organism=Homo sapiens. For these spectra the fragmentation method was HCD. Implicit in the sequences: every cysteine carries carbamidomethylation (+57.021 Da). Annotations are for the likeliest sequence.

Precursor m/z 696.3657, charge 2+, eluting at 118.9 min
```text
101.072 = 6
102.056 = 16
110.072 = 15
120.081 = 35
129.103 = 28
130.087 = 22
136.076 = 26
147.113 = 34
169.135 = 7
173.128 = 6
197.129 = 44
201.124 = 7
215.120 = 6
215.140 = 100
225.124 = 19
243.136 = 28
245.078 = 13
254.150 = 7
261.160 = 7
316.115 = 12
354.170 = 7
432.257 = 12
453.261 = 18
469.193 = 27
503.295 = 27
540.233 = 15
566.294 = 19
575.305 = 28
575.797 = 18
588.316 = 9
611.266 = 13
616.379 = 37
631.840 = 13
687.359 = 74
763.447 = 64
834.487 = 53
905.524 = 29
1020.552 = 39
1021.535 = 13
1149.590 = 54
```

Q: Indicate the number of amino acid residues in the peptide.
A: 12 residues in total.

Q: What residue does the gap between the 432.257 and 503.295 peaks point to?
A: Delta = 71.038; match: alanine (A) (residue mass 71.037).

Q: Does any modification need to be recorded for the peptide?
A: The answer is no.

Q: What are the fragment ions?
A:
ion	m/z
y1	147.113
y3	432.257
y4	503.295
y5	616.379
y6	763.447
y7	834.487
y8	905.524
y8(2+)	453.261
y9	1020.552
y10	1149.590
y10(2+)	575.305
y11(2+)	631.840
b2	243.136
y1-H2O	129.103
y1-NH3	130.087
y10-H2O(2+)	566.294
b2-H2O	225.124
b3-H2O	354.170
b4-H2O	469.193
b5-H2O	540.233
b6-H2O	611.266
a1	102.056
a2	215.140
precursor-H2O(2+)	687.359
internal ED	245.078
internal FL	261.160
internal EDA	316.115
imm F	120.081

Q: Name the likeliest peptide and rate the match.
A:
#1 EIEDAAFLAREK (prob. 99%)

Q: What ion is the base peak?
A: It is a2 at m/z 215.140: the first 2 residues (EI), charge 1+, minus CO.

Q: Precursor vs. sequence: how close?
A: m/z (calc) = 696.3619; error = +5.5 ppm.

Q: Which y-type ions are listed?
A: y1, y3, y4, y5, y6, y7, y8, y9, y10 and y11.